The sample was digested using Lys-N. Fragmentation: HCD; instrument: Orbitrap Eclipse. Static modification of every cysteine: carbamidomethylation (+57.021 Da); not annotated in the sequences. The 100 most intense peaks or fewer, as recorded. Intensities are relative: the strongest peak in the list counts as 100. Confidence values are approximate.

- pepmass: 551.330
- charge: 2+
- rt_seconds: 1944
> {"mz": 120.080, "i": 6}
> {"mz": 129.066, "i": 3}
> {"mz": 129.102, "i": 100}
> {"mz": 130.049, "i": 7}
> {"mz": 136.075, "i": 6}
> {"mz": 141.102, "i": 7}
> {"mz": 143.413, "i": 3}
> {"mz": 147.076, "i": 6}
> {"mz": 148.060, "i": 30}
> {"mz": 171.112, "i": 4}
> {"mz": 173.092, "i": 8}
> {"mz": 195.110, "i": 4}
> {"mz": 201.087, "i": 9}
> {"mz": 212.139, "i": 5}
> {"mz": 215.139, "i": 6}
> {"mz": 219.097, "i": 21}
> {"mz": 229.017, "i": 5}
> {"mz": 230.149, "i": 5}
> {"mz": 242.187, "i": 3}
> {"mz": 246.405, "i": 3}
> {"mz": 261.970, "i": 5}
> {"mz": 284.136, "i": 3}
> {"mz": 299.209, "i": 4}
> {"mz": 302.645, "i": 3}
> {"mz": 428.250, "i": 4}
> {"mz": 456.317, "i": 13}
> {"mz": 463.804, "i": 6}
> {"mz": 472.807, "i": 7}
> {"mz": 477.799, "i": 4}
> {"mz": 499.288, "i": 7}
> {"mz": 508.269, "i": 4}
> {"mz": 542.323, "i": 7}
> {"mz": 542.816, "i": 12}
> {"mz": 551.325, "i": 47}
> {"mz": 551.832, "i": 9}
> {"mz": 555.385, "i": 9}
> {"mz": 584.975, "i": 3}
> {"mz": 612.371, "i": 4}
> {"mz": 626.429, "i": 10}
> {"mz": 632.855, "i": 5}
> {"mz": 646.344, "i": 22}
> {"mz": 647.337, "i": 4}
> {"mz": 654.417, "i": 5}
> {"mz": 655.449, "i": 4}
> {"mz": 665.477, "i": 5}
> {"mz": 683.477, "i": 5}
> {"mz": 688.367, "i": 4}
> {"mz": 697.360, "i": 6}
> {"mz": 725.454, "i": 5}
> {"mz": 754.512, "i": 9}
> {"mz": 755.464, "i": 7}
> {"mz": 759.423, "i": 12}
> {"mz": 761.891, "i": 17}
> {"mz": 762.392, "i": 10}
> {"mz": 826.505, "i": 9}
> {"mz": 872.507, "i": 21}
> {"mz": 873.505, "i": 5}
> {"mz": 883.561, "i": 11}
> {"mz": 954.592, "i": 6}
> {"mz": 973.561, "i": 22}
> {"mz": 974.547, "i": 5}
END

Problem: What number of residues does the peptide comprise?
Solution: Residues: 10.

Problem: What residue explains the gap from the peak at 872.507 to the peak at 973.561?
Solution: That is a gap of 101.054, so it matches threonine (T) (residue mass 101.048).

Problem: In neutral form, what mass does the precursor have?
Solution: 1100.645 Da, which is the difference m/z − 1.00728 multiplied by 2.

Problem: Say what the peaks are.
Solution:
148.060	y1
219.097	y2
646.344	y6
759.423	y7
872.507	y8
973.561	y9
230.149	b2
456.317	b4
683.477	b6
754.512	b7
883.561	b8
954.592	b9
477.799	b9++
130.049	y1-H2O
201.087	y2-H2O
428.250	y8-NH3++
212.139	b2-H2O
665.477	b6-H2O
542.323	parent-H2O++
542.816	parent-NH3++
551.325	parent++
171.112	internal VA
215.139	internal TL
242.187	internal IK
299.209	internal KVA
551.832	parent++ M+1
873.505	y8 M+1

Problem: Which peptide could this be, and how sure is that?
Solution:
  KTLIKVAEAE | 99%

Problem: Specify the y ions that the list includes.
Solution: y1, y2, y6, y7, y8 and y9.

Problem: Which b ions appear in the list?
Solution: b2, b4, b6, b7, b8 and b9.

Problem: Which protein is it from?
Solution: Endophilin-B2 (SH3GLB2, Q9NR46), residues 113 to 122.

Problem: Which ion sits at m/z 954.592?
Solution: mz=954.592; ion=b9; description=the first 9 residues (KTLIKVAEA), charge 1+